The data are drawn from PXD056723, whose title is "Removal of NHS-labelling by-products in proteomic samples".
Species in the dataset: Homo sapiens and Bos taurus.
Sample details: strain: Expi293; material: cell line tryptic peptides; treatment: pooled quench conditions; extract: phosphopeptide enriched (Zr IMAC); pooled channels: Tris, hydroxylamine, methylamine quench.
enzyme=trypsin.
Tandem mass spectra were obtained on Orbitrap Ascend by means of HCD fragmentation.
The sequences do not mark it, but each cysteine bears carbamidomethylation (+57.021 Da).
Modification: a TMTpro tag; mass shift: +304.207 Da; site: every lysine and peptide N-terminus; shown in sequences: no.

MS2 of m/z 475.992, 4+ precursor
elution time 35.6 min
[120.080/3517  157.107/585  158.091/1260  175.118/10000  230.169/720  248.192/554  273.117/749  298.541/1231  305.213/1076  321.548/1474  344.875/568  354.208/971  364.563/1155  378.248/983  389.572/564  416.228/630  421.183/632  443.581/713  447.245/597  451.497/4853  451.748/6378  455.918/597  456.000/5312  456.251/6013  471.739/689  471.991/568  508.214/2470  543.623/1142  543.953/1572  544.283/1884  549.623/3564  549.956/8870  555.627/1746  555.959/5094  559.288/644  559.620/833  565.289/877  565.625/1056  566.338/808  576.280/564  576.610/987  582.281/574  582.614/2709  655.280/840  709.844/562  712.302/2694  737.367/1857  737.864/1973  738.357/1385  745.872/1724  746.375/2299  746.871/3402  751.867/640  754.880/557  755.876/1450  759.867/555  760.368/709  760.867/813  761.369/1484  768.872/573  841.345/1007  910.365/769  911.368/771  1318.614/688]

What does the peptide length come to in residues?
Residues: 10.

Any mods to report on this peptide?
Yes - phosphorylation on S3.

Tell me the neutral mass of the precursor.
From (m/z − 1.00728) × 4 we get 1899.939 Da.

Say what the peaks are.
ion	m/z
y1	175.118
y3	421.183
y4	508.214
y5	655.280
y6	712.302
y7	841.345
b2^3	298.541
b3^3	354.208
b5^3	416.228
b9^3	576.280
y1-H2O	157.107
y1-NH3	158.091
y2-NH3	273.117
y8-H3PO4	910.365
p-H3PO4^4	451.497
p-NH3^4	471.739
Imm-F	120.080
tag ion	305.213
p-H3PO4^4 isotope	451.748
p-NH3^4 isotope	471.991
b9^3 isotope	576.610
y8-H3PO4 isotope	911.368

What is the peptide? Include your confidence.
{"KRS[Phospho]EGFSMDR": 0.99}